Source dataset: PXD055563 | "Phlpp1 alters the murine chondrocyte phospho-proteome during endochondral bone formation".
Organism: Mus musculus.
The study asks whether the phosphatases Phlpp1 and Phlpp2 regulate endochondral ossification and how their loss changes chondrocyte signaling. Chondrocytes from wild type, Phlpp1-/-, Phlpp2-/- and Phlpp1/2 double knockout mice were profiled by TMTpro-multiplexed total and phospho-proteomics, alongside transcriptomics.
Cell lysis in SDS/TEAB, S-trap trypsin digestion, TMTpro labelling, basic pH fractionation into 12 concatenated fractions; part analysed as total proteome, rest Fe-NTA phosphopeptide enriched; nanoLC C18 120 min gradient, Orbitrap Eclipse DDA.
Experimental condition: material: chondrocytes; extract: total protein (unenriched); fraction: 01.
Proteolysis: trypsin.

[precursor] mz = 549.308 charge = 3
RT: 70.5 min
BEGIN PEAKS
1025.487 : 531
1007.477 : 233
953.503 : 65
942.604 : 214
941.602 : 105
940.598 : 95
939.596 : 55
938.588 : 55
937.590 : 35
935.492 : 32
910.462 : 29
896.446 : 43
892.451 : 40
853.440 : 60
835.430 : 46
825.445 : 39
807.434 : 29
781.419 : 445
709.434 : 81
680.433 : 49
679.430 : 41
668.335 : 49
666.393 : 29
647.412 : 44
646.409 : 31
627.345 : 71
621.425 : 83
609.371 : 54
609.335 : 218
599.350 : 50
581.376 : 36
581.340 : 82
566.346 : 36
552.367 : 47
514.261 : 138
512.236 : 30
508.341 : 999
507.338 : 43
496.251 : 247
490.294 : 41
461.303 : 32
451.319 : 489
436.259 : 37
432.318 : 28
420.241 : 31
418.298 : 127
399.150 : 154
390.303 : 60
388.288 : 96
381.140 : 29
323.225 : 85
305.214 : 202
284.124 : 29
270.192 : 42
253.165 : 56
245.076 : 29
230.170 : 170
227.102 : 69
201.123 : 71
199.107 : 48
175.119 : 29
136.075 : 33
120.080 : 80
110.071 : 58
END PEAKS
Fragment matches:
mz,ion
199.107,int PE-28
227.102,int PE
245.076,b2
270.192,int LR
284.124,int PEG
305.214,tag ion
399.150,int PEGD
451.319,y1
496.251,b4-18
508.341,y2
512.236,int PEGDL
514.261,b4
599.350,a5
609.335,b5-18
621.425,y3
627.345,b5
825.445,a7
835.430,b7-18
853.440,b7
892.451,b8-18
910.462,b8
1007.477,b9-18
1025.487,b9
What it could be:
- EDLRLPEGDLGK[TMTpro] (confidence 99%)
Modifications: a TMTpro tag on K12; Elemental formula: C65[13C]7H121N17[15N]2O24; Monoisotopic mass: 1644.9007 Da; Explained intensity: 58%; Cleavages seen: 8 of 11; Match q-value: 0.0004; From protein: Eukaryotic translation initiation factor 5A-1 (Eif5a, P63242); Precursor neutral mass: 1644.902 Da